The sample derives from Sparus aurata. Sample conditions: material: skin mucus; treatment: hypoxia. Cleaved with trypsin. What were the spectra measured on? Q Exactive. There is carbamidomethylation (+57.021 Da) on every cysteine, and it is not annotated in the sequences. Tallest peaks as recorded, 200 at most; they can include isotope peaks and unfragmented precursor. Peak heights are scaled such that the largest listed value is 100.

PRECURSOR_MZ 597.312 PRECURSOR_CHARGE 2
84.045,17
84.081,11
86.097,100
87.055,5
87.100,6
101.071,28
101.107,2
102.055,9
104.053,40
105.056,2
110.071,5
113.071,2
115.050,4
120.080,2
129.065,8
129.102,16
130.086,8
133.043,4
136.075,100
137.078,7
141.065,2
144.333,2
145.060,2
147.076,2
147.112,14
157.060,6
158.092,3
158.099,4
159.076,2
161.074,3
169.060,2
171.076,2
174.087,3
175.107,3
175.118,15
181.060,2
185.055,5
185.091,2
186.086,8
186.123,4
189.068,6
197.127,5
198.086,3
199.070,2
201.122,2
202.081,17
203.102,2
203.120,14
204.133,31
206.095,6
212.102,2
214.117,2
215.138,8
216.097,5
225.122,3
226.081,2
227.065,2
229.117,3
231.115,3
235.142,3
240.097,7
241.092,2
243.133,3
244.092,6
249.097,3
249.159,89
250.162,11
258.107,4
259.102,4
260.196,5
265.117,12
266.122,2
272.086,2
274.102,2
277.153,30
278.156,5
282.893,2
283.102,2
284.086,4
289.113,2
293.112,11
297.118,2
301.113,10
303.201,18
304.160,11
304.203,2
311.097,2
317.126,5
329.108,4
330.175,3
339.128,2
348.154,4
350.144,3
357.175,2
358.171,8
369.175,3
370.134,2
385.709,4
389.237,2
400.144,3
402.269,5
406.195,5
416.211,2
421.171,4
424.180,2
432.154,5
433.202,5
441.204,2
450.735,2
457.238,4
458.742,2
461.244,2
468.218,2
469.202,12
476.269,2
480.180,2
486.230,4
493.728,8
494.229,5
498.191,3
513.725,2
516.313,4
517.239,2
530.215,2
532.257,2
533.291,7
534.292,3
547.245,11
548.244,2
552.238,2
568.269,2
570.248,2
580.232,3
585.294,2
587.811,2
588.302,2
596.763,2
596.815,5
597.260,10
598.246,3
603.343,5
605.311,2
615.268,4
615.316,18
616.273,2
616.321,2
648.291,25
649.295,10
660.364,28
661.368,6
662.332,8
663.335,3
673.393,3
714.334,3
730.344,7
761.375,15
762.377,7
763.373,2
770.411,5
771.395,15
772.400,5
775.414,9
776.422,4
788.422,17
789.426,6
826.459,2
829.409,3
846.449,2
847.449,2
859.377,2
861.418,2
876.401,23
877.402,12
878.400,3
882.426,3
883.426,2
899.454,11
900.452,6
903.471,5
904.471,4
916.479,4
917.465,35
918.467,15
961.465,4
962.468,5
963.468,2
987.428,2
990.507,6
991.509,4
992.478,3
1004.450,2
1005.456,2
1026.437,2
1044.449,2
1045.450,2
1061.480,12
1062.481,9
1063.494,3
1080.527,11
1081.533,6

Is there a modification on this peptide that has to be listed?
No reportable modification.

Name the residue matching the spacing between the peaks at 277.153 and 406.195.
Observed difference: 129.042. Matching residue: glutamate (E). Residue mass: 129.043.

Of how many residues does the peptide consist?
It has 11 residues.

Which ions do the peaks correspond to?
| m/z | ion |
|---|---|
| 147.112 | y1+ |
| 204.133 | y2+ |
| 303.201 | y3+ |
| 402.269 | y4+ |
| 516.313 | y5+ |
| 603.343 | y6+ |
| 660.364 | y7+ |
| 788.422 | y8+ |
| 917.465 | y9+ |
| 1080.527 | y10+ |
| 277.153 | b2+ |
| 406.195 | b3+ |
| 129.102 | y1-H2O+ |
| 130.086 | y1-NH3+ |
| 186.123 | y2-H2O+ |
| 770.411 | y8-H2O+ |
| 771.395 | y8-NH3+ |
| 385.709 | y8-H2O++ |
| 899.454 | y9-H2O+ |
| 532.257 | y10-NH3++ |
| 249.159 | a2+ |
| 588.302 | precursor-H2O++ |
| 145.060 | internal GS |
| 158.092 | internal QG-CO |
| 174.087 | internal SN-CO |
| 186.086 | internal QG |
| 202.081 | internal SN |
| 214.117 | internal NV |
| 240.097 | internal EQ-H2O |
| 241.092 | internal GSN-H2O |
| 258.107 | internal EQ |
| 259.102 | internal GSN |
| 265.117 | internal YE-CO |
| 293.112 | internal YE |
| 358.171 | internal GSNV |
| 421.171 | internal YEQ |
| 84.045 | imm(E-H2O) |
| 84.081 | imm(K-NH3) |
| 86.097 | imm(L/I) |
| 87.055 | imm(N) |
| 101.071 | imm(Q) |
| 101.107 | imm(K) |
| 102.055 | imm(E) |
| 136.075 | imm(Y) |
| 87.100 | imm(L/I) 13C |
| 137.078 | imm(Y) 13C |
| 250.162 | a2+ 13C |
| 266.122 | internal YE-CO 13C |
| 278.156 | b2+ 13C |
| 304.203 | y3+ 13C |
| 661.368 | y7+ 13C |
| 772.400 | y8-NH3+ 13C |
| 789.426 | y8+ 13C |
| 900.452 | y9-H2O+ 13C |
| 918.467 | y9+ 13C |
| 1081.533 | y10+ 13C |

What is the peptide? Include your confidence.
IYEQGSNVVGK - 99%